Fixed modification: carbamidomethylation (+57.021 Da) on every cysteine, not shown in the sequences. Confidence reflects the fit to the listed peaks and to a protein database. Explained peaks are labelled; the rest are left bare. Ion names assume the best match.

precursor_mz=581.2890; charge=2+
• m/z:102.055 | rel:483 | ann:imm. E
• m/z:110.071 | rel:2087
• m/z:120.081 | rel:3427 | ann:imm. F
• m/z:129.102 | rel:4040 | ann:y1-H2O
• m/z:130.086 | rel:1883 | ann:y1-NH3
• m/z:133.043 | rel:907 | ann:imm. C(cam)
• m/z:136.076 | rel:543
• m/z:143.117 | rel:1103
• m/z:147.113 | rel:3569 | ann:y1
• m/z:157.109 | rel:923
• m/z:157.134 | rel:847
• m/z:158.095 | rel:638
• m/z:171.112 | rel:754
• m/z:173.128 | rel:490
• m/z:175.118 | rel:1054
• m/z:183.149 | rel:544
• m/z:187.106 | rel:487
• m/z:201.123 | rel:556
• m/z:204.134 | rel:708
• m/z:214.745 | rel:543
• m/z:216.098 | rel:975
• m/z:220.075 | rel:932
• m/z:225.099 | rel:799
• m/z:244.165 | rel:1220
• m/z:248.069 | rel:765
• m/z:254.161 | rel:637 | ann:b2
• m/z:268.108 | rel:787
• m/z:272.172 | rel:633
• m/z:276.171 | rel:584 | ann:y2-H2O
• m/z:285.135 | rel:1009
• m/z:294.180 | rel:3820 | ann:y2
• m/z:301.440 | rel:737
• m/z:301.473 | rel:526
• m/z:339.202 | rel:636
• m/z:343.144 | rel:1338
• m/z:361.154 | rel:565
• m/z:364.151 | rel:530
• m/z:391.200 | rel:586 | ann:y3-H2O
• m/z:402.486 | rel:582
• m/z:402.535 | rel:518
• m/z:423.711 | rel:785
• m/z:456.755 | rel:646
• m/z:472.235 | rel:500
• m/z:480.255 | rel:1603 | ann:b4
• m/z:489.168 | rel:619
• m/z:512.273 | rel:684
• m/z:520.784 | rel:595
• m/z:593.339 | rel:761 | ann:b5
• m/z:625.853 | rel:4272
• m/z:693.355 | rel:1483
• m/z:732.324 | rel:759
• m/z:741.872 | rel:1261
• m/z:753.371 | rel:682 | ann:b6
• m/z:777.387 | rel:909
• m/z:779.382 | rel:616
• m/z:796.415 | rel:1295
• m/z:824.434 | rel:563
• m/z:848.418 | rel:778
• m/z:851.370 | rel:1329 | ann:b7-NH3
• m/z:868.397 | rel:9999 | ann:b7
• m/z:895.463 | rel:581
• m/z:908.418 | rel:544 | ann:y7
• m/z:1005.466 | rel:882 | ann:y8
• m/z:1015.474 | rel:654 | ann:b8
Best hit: RPPELCDFK [99%]
Backbone bonds with an ion: 7 of 8
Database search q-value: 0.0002
Measured neutral mass: 1160.563 Da

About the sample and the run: Organism(s): Sus scrofa domesticus. The digest was prepared with trypsin. Measured on Q Exactive HF (HCD).